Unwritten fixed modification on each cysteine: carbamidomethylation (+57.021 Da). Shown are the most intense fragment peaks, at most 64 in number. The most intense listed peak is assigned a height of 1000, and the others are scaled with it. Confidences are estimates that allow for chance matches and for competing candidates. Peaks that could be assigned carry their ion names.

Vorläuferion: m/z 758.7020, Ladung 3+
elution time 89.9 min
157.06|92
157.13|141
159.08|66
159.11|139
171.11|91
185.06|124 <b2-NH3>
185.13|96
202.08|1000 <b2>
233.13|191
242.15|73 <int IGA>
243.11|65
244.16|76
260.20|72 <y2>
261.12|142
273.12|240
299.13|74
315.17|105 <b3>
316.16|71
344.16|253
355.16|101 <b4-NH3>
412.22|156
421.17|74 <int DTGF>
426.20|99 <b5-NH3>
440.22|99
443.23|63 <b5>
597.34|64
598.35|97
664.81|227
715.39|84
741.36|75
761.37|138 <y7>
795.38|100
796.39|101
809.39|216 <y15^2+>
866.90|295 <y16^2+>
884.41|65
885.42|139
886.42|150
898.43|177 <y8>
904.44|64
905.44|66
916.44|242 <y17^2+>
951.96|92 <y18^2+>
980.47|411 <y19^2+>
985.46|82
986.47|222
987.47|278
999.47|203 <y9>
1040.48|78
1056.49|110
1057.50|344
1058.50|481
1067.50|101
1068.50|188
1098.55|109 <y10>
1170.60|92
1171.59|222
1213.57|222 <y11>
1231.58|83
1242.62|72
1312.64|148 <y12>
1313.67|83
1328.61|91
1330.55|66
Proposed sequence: SNIGAVDTGFVDVTHGDEEALK, 99%
Monoisotopic mass: 2273.0812 Da
Precursor mass error: +1.3 ppm
Explained intensity: 41%
Backbone bonds with an ion: 13 of 21
Observed mass: 2273.084 Da

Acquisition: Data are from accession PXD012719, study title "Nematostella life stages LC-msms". The biological source of the sample is Nematostella vectensis. Proteins were cut into peptides with trypsin. Mass spectrometer: Q Exactive. Fragmentation method: HCD.